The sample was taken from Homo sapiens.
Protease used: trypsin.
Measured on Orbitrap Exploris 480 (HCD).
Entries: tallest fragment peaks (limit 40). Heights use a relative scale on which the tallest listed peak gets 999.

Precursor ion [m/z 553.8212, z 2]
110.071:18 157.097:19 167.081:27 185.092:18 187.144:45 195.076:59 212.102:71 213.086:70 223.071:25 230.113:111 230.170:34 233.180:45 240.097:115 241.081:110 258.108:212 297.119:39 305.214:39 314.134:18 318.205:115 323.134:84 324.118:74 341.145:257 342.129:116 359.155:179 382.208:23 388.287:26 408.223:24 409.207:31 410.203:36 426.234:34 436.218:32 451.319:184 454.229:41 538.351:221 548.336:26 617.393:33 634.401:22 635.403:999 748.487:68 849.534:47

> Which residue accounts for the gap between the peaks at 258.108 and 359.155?
Between the peaks lies a gap of 101.047, matching threonine (T), for which the residue mass is 101.048.

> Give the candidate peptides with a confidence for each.
QETLPSK[TMTpro] [very strong]

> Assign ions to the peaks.
157.097 [int(PS-CO)], 167.081 [int(PS-H2O)], 185.092 [int(PS)], 230.113 [a2], 240.097 [b2-H2O], 241.081 [b2-NH3], 258.108 [b2], 305.214 [tag ion], 341.145 [b3-H2O], 342.129 [b3-NH3], 359.155 [b3], 451.319 [y1], 454.229 [b4-H2O], 538.351 [y2], 617.393 [y3-H2O], 635.403 [y3], 748.487 [y4], 849.534 [y5]

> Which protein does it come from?
Osteopontin (SPP1, P10451), residues 71 to 77.